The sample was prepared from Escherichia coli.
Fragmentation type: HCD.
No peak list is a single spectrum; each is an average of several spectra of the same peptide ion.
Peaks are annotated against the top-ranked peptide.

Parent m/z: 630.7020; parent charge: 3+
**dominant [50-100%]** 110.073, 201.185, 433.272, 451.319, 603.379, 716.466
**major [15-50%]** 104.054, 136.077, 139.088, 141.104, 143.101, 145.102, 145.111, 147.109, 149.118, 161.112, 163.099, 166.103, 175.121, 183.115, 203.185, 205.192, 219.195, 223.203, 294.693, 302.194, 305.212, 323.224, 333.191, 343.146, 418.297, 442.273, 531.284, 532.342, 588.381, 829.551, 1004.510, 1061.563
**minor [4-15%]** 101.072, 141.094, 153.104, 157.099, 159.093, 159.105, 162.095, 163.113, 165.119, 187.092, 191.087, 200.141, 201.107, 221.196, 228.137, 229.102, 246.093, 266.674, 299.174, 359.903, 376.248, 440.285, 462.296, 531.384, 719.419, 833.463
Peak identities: 451.319 y1 | 588.381 y2 | 294.693 y2^2 | 719.419 y3 | 833.463 y4 | 1061.563 y6 | 531.284 y6^2 | 433.272 b1 | 532.342 b2 | 603.379 b3 | 716.466 b4 | 829.551 b5 | 201.107 internal-PM-CO | 229.102 internal-PM | 246.093 internal-MN | 343.146 internal-PMN | 101.072 immonium Q | 104.054 immonium M | 110.073 immonium H | 305.212 intact tag
Sequences that fit:
1) [+304.2054]-QVAILPMNMHK[+304.2054], secure
Modified residues: an iTRAQ 8-plex tag on the N-terminus and an iTRAQ 8-plex tag on K11
Molecular formula: C70[13C]14H144N22[15N]2O20S2
Share of listed intensity explained: 49%
Source protein: Proline--tRNA ligase (proS, P16659)
Taxon: Escherichia coli
Stretches of unproven order: P6-M7